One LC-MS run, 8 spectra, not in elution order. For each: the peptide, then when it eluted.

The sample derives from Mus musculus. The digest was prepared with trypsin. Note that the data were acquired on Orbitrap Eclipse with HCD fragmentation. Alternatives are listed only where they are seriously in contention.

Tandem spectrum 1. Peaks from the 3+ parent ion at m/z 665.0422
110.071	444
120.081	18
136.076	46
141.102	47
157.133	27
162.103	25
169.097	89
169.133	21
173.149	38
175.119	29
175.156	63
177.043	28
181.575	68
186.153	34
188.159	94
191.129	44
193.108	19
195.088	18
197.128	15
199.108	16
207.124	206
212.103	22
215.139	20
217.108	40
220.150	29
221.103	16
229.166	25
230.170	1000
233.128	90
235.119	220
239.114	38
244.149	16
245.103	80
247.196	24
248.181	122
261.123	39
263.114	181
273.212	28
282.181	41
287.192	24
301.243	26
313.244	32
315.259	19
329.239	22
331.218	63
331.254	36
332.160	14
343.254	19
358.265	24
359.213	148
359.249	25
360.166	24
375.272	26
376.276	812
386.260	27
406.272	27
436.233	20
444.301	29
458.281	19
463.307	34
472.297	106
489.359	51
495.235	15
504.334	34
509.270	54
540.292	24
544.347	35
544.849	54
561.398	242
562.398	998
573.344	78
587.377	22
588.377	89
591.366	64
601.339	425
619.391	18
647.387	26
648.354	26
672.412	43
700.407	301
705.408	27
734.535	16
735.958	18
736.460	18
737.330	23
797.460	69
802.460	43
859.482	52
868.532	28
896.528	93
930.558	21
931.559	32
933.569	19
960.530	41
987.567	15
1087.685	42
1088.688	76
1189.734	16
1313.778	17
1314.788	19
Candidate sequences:
#1 (+229.16)-ELEVPVHTGPNSQK(+229.16), 0.99
Ion assignments:
m/z 230.170: cleaved tag
m/z 376.276: y1+
m/z 110.071: H immonium
m/z 601.339: b3+
m/z 700.407: b4+
m/z 359.213: b1+
m/z 472.297: b2+
m/z 896.528: b6+
m/z 573.344: a3+
m/z 797.460: b5+
m/z 591.366: y3+
m/z 331.218: a1+
m/z 859.482: y6+
m/z 802.460: y5+
m/z 672.412: a4+
m/z 960.530: y7+
m/z 504.334: y2+
m/z 444.301: a2+
m/z 868.532: a6+
m/z 705.408: y4+
m/z 359.249: y1-NH3+
m/z 358.265: y1-H2O+
m/z 540.292: y8-H2O++
Recorded at 56.6 min

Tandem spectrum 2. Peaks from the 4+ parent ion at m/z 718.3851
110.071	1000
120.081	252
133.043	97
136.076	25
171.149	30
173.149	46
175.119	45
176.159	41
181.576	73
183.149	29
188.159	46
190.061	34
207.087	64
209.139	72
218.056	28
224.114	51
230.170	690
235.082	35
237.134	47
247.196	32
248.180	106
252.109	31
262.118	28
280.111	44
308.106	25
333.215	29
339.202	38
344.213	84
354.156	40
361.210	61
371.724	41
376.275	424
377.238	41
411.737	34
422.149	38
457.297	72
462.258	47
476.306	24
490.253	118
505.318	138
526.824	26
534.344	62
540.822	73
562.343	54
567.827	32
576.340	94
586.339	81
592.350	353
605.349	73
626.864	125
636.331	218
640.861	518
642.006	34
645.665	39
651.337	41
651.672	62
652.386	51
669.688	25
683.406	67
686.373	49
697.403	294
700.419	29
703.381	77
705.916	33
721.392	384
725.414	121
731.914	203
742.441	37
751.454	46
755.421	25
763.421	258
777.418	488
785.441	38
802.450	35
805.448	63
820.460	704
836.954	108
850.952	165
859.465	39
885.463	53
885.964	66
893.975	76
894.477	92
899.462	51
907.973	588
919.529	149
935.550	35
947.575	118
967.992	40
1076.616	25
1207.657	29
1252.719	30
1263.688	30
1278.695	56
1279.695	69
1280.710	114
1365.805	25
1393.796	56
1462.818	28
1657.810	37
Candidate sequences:
#1 (+229.16)-NLERPLQAELC(+57.02)FNHVVESEK(+229.16), 0.99
Ion assignments:
m/z 110.071: H immonium
m/z 820.460: y5+
m/z 230.170: cleaved tag
m/z 907.973: b13++
m/z 640.861: b9++
m/z 777.418: b11++
m/z 376.275: y1+
m/z 721.392: y4+
m/z 592.350: y3+
m/z 697.403: b10++
m/z 120.081: F immonium
m/z 850.952: b12++
m/z 919.529: y6+
m/z 505.318: y2+
m/z 725.414: b4-NH3+
m/z 1280.710: b9+
m/z 133.043: C(cam) immonium
m/z 576.340: b8++
m/z 344.213: b1+
m/z 586.339: b3+
m/z 703.381: y4-H2O+
m/z 540.822: b7++
m/z 209.139: internal HV-CO
m/z 457.297: b2+
m/z 651.672: b14+++ M+1
m/z 1393.796: b10+
m/z 224.114: internal NH-CO
m/z 899.462: b13-NH3++
m/z 237.134: internal HV
m/z 280.111: internal C(+57.02)F-CO
m/z 651.337: b14+++
m/z 371.724: b4++
m/z 967.992: b14-NH3++
m/z 422.149: internal C(+57.02)FN
m/z 339.202: internal PLQ
m/z 742.441: b4+
m/z 802.450: y5-H2O+
m/z 935.550: b6-NH3+
m/z 411.737: b5-NH3++
m/z 567.827: b8-NH3++
m/z 252.109: internal NH
m/z 1263.688: b9-NH3+
m/z 1252.719: a9+
m/z 262.118: internal FN
m/z 1365.805: a10+
m/z 308.106: internal C(+57.02)F
Recorded at 94.8 min

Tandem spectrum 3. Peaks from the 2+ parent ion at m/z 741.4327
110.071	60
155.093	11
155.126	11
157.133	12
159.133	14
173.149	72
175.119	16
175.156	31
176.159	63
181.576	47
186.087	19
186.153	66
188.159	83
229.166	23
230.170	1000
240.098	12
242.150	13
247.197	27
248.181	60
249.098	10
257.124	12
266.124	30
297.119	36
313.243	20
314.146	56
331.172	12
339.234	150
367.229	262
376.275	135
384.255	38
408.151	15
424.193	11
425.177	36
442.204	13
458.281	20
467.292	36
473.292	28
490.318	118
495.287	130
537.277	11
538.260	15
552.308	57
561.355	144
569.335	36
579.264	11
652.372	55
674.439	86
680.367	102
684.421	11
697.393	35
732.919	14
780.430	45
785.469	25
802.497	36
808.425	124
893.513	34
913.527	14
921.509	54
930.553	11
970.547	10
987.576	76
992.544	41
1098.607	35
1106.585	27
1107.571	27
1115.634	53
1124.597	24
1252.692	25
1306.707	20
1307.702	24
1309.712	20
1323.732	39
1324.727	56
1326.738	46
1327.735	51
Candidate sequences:
#1 (+229.16)-HQGQQLANK(+229.16), 0.99
Ion assignments:
m/z 230.170: cleaved tag
m/z 367.229: b1+
m/z 339.234: a1+
m/z 561.355: y3+
m/z 376.275: y1+
m/z 495.287: b2+
m/z 808.425: b5+
m/z 490.318: y2+
m/z 680.367: b4+
m/z 674.439: y4+
m/z 987.576: y7+
m/z 110.071: H immonium
m/z 552.308: b3+
m/z 314.146: internal QGQ
m/z 652.372: a4+
m/z 921.509: b6+
m/z 1115.634: y8+
m/z 780.430: a5+
m/z 992.544: b7+
m/z 802.497: y5+
m/z 467.292: a2+
m/z 1098.607: y8-NH3+
m/z 893.513: a6+
m/z 473.292: y2-NH3+
m/z 1106.585: b8+
m/z 785.469: y5-NH3+
m/z 186.087: internal QG
m/z 913.527: y6-NH3+
m/z 732.919: precursor-NH3++
m/z 242.150: internal QL
m/z 442.204: internal QGQQ
m/z 257.124: internal QQ
m/z 930.553: y6+
m/z 970.547: y7-NH3+
Recorded at 26.4 min

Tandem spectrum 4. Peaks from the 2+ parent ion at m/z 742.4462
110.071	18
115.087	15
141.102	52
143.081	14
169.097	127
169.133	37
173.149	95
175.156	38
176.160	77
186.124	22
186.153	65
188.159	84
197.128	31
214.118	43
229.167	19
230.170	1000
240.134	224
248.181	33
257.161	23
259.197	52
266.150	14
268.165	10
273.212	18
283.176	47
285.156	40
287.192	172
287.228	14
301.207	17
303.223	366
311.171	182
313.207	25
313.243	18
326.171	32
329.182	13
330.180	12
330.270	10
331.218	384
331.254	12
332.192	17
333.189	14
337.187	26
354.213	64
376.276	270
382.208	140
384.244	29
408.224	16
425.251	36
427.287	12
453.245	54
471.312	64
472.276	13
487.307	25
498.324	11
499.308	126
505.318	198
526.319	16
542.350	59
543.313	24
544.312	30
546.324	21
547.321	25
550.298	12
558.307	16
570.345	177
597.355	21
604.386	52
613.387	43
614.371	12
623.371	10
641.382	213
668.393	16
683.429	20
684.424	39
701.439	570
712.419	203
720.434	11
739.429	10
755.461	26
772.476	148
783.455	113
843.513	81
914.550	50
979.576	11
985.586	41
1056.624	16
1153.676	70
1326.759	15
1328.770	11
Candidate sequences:
#1 (+229.16)-TPAAAAAPVEK(+229.16), 0.99
Ion assignments:
m/z 230.170: cleaved tag
m/z 701.439: y4+
m/z 331.218: b1+
m/z 303.223: a1+
m/z 376.276: y1+
m/z 240.134: internal PAA
m/z 641.382: b5+
m/z 712.419: b6+
m/z 505.318: y2+
m/z 311.171: internal PAAA
m/z 570.345: b4+
m/z 772.476: y5+
m/z 382.208: internal PAAAA
m/z 169.097: internal PA
m/z 499.308: b3+
m/z 783.455: b7+
m/z 843.513: y6+
m/z 1153.676: y10+
m/z 471.312: a3+
m/z 542.350: a4+
m/z 453.245: internal PAAAAA
m/z 604.386: y3+
m/z 141.102: internal PA-CO
m/z 914.550: y7+
m/z 214.118: internal AAA
m/z 613.387: a5+
m/z 985.586: y8+
m/z 285.156: internal AAAA
m/z 684.424: a6+
m/z 169.133: internal PV-CO
m/z 326.171: internal PVE
m/z 197.128: internal PV
m/z 755.461: a7+
m/z 487.307: y2-H2O+
m/z 683.429: y4-H2O+
m/z 1056.624: y9+
m/z 115.087: internal AA-CO
m/z 143.081: internal AA
m/z 979.576: b9+
m/z 268.165: internal APV
m/z 623.371: b5-H2O+
Recorded at 48.7 min

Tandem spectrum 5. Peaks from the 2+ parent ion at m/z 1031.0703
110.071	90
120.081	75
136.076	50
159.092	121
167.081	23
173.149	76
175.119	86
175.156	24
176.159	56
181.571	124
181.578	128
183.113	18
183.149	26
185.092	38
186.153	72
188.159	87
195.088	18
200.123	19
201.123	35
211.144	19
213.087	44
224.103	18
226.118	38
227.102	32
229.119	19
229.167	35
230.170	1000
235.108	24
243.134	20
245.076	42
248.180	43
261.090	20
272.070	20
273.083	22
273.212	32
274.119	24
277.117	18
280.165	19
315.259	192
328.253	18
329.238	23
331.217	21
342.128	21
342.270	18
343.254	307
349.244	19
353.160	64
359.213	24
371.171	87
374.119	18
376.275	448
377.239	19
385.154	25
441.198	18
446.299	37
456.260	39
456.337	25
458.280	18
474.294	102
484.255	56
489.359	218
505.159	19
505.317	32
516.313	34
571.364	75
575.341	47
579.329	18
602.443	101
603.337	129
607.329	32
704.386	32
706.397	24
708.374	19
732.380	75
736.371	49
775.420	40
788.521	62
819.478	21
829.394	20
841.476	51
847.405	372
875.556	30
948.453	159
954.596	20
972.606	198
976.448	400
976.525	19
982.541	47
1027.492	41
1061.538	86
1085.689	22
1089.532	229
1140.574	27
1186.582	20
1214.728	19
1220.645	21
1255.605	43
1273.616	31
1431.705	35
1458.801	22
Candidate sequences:
#1 (+229.16)-LMEEDELPSWIIK(+229.16), 0.99
Ion assignments:
m/z 230.170: cleaved tag
m/z 376.275: y1+
m/z 976.448: b6+
m/z 847.405: b5+
m/z 343.254: b1+
m/z 1089.532: b7+
m/z 489.359: y2+
m/z 972.606: y6+
m/z 315.259: a1+
m/z 948.453: a6+
m/z 603.337: b3+
m/z 159.092: W immonium
m/z 474.294: b2+
m/z 602.443: y3+
m/z 371.171: internal PSW
m/z 1061.538: a7+
m/z 732.380: b4+
m/z 353.160: internal PSW-H2O
m/z 788.521: y4+
m/z 484.255: internal LPSW
m/z 575.341: a3+
m/z 1255.605: b9-H2O+
m/z 245.076: internal ED
m/z 185.092: internal PS
m/z 446.299: a2+
m/z 704.386: a4+
m/z 1273.616: b9+
m/z 875.556: y5+
m/z 183.149: internal LP-CO
m/z 274.119: internal SW
m/z 167.081: internal PS-H2O
m/z 1085.689: y7+
m/z 1458.801: y10+
m/z 261.090: internal ME
m/z 954.596: y6-H2O+
m/z 243.134: internal EL
m/z 829.394: b5-H2O+
m/z 1186.582: b8+
m/z 1214.728: y8+
m/z 211.144: internal LP
m/z 505.159: internal MEED
m/z 374.119: internal EED
Recorded at 149.3 min

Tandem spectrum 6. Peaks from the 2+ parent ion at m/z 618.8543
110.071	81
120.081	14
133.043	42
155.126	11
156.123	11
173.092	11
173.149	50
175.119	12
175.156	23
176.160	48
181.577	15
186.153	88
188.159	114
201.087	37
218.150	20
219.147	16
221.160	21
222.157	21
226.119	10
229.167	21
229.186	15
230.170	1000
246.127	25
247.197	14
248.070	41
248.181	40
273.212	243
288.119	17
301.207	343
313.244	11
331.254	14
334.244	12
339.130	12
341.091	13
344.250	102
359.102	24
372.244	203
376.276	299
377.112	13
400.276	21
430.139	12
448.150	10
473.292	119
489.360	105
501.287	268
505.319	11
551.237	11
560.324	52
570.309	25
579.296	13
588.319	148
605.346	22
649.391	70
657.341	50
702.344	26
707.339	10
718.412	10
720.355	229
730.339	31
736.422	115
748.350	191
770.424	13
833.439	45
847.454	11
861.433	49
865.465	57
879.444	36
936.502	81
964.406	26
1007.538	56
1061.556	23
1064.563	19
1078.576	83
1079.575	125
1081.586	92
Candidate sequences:
#1 (+229.16)-AAESC(+57.02)IK(+229.16), 0.99
Ion assignments:
m/z 230.170: cleaved tag
m/z 301.207: b1+
m/z 376.276: y1+
m/z 501.287: b3+
m/z 273.212: a1+
m/z 720.355: a5+
m/z 372.244: b2+
m/z 748.350: b5+
m/z 588.319: b4+
m/z 473.292: a3+
m/z 736.422: y4+
m/z 489.360: y2+
m/z 344.250: a2+
m/z 936.502: y6+
m/z 649.391: y3+
m/z 865.465: y5+
m/z 560.324: a4+
m/z 861.433: b6+
m/z 833.439: a6+
m/z 133.043: C(cam) immonium
m/z 248.070: internal SC(+57.02)
m/z 201.087: internal AE
m/z 730.339: b5-H2O+
m/z 570.309: b4-H2O+
m/z 359.102: internal ESC(+57.02)-H2O
m/z 288.119: internal AES
m/z 377.112: internal ESC(+57.02)
m/z 847.454: y5-H2O+
m/z 173.092: internal AE-CO
m/z 448.150: internal AESC(+57.02)
m/z 718.412: y4-H2O+
Recorded at 37.6 min

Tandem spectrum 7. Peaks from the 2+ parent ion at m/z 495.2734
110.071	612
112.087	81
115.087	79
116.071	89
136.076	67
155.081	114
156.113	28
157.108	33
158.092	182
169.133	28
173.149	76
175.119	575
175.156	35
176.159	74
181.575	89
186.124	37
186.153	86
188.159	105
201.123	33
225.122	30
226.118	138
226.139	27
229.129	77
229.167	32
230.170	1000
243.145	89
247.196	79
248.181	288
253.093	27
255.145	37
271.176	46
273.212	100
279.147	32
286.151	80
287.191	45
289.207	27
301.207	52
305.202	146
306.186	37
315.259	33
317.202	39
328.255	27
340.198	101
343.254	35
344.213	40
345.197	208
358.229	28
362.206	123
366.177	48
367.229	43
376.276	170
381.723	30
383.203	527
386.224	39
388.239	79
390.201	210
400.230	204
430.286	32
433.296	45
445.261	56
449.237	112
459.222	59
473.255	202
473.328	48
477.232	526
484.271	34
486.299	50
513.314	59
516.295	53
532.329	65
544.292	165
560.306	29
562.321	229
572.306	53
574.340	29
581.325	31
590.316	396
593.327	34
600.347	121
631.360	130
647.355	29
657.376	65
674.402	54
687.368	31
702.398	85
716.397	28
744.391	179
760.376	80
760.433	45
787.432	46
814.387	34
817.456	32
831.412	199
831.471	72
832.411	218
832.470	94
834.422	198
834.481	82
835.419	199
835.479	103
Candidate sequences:
#1 (+229.16)-C(+57.02)SLPGAR, 0.99
Ion assignments:
m/z 230.170: cleaved tag
m/z 175.119: y1+
m/z 383.203: y4-NH3+
m/z 477.232: b2+
m/z 590.316: b3+
m/z 562.321: a3+
m/z 390.201: b1+
m/z 400.230: y4+
m/z 158.092: y1-NH3+
m/z 744.391: b5+
m/z 226.118: internal PGA
m/z 362.206: a1+
m/z 600.347: y6+
m/z 449.237: a2+
m/z 112.087: R-NH3 immonium
m/z 286.151: y3-NH3+
m/z 229.129: y2-NH3+
m/z 513.314: y5+
m/z 459.222: b2-H2O+
m/z 572.306: b3-H2O+
m/z 157.108: y1-H2O+
m/z 687.368: b4+
m/z 716.397: a5+
Recorded at 33.8 min

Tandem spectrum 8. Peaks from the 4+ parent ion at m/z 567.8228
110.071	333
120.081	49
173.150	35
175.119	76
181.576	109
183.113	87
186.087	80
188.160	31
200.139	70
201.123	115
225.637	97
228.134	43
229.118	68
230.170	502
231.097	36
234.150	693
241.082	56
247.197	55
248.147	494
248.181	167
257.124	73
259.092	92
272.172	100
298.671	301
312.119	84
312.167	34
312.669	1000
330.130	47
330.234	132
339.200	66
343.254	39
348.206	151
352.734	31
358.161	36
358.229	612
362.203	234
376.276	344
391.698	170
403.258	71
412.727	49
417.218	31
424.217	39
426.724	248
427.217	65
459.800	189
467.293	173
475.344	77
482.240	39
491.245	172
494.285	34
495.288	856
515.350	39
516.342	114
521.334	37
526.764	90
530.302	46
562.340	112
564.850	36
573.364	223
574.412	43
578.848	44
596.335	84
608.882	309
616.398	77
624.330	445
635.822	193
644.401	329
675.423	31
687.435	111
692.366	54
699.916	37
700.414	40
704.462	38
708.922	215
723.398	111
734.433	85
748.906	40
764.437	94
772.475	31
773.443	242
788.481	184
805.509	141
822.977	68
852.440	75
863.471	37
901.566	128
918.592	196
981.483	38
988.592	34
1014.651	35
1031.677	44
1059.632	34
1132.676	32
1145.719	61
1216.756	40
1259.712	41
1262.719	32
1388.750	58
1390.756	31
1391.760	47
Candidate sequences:
#1 (+229.16)-QHEVEEAANILTATRK(+229.16), 0.99
Ion assignments:
m/z 312.669: b3++
m/z 495.288: b2+
m/z 358.229: b1+
m/z 230.170: cleaved tag
m/z 248.147: b2++
m/z 624.330: b3+
m/z 376.276: y1+
m/z 110.071: H immonium
m/z 644.401: y10++
m/z 608.882: y9++
m/z 426.724: b5++
m/z 773.443: y12++
m/z 362.203: b4++
m/z 573.364: y8++
m/z 708.922: y11++
m/z 918.592: y6+
m/z 459.800: y6++
m/z 788.481: y5-NH3+
m/z 467.293: a2+
m/z 491.245: b6++
m/z 805.509: y5+
m/z 330.234: a1+
m/z 901.566: y6-NH3+
m/z 201.123: internal EV-CO
m/z 516.342: y7++
m/z 723.398: b4+
m/z 687.435: y4-NH3+
m/z 764.437: y12-H2O++
m/z 259.092: internal EE
m/z 526.764: b7++
m/z 596.335: a3+
m/z 312.119: internal EEA-H2O
m/z 186.087: internal AN
m/z 616.398: y3-NH3+
m/z 852.440: b5+
m/z 257.124: internal AAN
m/z 403.258: y5++
m/z 200.139: internal NI-CO
m/z 822.977: y13++
m/z 229.118: internal EV
m/z 1145.719: y8+
m/z 241.082: internal EE-H2O
m/z 330.130: internal EEA
m/z 1031.677: y7+
m/z 228.134: internal NI
m/z 1216.756: y9+
m/z 700.414: y11-NH3++
m/z 515.350: y2-NH3+
m/z 482.240: b6-H2O++
m/z 981.483: b6+
m/z 704.462: y4+
m/z 699.916: y11-H2O++
m/z 231.097: internal EE-CO
m/z 358.161: internal EVE
m/z 564.850: y8-NH3++
m/z 1014.651: y7-NH3+
m/z 352.734: y4++
Recorded at 80.1 min